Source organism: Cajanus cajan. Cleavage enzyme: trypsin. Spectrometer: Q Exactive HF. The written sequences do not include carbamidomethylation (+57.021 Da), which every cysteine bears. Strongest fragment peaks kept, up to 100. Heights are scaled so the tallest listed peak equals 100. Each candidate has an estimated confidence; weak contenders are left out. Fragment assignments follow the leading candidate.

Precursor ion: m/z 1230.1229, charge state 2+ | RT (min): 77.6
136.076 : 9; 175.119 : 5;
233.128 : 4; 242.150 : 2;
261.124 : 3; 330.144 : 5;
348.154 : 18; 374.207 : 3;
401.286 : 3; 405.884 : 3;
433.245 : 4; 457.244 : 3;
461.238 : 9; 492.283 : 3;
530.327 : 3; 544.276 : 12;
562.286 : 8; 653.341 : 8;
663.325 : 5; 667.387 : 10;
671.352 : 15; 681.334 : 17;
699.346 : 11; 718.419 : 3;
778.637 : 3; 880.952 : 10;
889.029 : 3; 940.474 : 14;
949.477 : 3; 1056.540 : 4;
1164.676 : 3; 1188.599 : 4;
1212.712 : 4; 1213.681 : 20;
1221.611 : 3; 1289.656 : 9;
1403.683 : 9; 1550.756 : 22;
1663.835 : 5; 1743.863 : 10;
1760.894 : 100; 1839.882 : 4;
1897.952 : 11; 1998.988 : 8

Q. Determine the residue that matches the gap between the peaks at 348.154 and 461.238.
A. They sit 113.084 apart, and that matches leucine or isoleucine (L/I) (residue mass 113.084).

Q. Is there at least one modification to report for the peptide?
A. No modifications to list.

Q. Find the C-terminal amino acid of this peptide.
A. R, that is, arginine.

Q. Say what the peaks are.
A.
| m/z | ion |
|---|---|
| 136.076 | immonium Y |
| 175.119 | y(1) |
| 233.128 | int PY-CO |
| 261.124 | int PY |
| 330.144 | b(3)-H2O |
| 348.154 | b(3) |
| 374.207 | int PYL |
| 401.286 | y(3) |
| 433.245 | a(4) |
| 461.238 | b(4) |
| 530.327 | y(4) |
| 544.276 | b(5)-H2O |
| 562.286 | b(5) |
| 667.387 | y(5) |
| 671.352 | a(6) |
| 681.334 | b(6)-H2O |
| 699.346 | b(6) |
| 880.952 | y(14)++ |
| 940.474 | y(15)-H2O++ |
| 949.477 | y(15)++ |
| 1056.540 | b(9) |
| 1188.599 | y(9) |
| 1221.611 | precursor-NH3++ |
| 1289.656 | y(10) |
| 1403.683 | y(11) |
| 1550.756 | y(12) |
| 1743.863 | y(14)-NH3 |
| 1760.894 | y(14) |
| 1897.952 | y(15) |
| 1998.988 | y(16) |

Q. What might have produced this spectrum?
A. SPYLTHPIFNTYQTEHELLR (confidence 99%)

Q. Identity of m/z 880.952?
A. m/z 880.952 corresponds to y(14)++, i.e. the last 14 residues (PIFNTYQTEHELLR), charge 2+.